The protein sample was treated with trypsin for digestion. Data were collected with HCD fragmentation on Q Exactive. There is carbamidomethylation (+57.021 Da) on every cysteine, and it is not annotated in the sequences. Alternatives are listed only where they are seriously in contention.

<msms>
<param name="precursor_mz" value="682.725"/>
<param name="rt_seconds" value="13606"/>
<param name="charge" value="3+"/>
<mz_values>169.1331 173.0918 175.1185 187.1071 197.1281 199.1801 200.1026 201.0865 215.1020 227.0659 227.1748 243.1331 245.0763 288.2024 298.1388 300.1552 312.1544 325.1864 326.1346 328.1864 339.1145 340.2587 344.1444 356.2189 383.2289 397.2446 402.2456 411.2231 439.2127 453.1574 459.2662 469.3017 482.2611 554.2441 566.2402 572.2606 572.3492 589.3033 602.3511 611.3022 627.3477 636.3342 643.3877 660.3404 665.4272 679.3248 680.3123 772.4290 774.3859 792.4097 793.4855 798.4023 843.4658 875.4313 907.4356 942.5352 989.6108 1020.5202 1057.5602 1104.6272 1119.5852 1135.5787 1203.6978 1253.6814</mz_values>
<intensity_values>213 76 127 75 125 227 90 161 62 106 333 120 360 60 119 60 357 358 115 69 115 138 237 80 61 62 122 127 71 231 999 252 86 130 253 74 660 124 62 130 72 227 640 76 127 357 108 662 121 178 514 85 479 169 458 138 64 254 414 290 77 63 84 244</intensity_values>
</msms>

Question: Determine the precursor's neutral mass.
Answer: By the relation M = (m/z − 1.00728) × 3, M is 2045.153 Da.

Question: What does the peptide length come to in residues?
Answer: The peptide has 19 residues.

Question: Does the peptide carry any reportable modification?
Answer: No modifications to list.

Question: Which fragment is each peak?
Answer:
y1 +R 175.1185
y2 +L 288.2024
y3 +N 402.2456
y4 +G 459.2662
y5 +I 572.3492
y6 +A 643.3877
y7 +E 772.4290
y8 +A 843.4658
y9 +V 942.5352
y10 +D 1057.5602
y12 +PV 1253.6814
y12++ 627.3477
b2 +LL 227.1748
b3 +L 340.2587
b4 +E 469.3017
b6 +PV 665.4272
b7 +Q 793.4855
b10 +PVD 1104.6272
b11 +V 1203.6978
a2 199.1801
int(PV-CO) 169.1331
int(AE-CO) 173.0918
int(VD-CO) 187.1071
int(PV) 197.1281
int(AE) 201.0865
int(VD) 215.1020
int(LE) 243.1331
int(VAE) 300.1552
int(PVD) 312.1544
int(PVQ) 325.1864
int(LLE) 356.2189
int(PVDV) 411.2231
int(PVDVA) 482.2611
int(PVDVAE) 611.3022
int(PVQPVD) 636.3342

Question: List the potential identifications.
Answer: LLLEPVQPVDVAEAIGNLR
Match confidence: very high
Another precursor seems to contribute: AQEAVDLALFLTNAANQTR (3+, m/z 682.69): b2 200.1026, y5 589.3033, y6 660.3404, y7 774.3859, b8 798.4023, y8 875.4313, y10 1135.5787